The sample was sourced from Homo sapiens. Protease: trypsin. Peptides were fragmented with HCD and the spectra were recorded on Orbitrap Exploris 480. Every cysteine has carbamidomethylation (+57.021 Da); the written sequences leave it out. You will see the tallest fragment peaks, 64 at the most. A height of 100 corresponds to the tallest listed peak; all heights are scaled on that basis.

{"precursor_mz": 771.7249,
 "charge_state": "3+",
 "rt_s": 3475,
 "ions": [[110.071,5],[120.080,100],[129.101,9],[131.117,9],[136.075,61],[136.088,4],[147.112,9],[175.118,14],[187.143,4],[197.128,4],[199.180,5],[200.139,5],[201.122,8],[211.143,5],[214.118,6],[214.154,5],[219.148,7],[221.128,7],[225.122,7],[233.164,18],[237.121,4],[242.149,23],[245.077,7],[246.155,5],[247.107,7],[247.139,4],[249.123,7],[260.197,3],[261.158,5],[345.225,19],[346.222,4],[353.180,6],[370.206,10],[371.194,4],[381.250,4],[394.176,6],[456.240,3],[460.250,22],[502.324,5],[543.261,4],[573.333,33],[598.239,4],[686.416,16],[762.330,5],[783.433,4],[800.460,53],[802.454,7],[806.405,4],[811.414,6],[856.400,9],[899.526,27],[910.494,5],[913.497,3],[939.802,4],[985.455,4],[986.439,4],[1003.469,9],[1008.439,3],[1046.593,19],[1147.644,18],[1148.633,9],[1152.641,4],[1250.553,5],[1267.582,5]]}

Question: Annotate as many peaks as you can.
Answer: {"175.118": "y1+", "246.155": "y2+", "345.225": "y3+", "460.250": "y4+", "573.333": "y5+", "686.416": "y6+", "800.460": "y7+", "899.526": "y8+", "1046.593": "y9+", "1147.644": "y10+", "242.149": "b2+", "370.206": "b3+", "856.400": "b7+", "1003.469": "b8+", "1267.582": "b10+", "783.433": "y7-NH3+", "225.122": "b2-NH3+", "353.180": "b3-NH3+", "985.455": "b8-H2O+", "986.439": "b8-NH3+", "1250.553": "b10-NH3+", "214.154": "a2+", "214.118": "internal-VN", "221.128": "internal-TF-CO", "245.077": "internal-ED", "249.123": "internal-TF", "371.194": "internal-QLE", "456.240": "internal-NLLD", "120.080": "immonium F", "136.075": "immonium Y"}

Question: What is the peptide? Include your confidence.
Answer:
1) LQQLEDEFYTFVNLLDVAR (prob. 99%)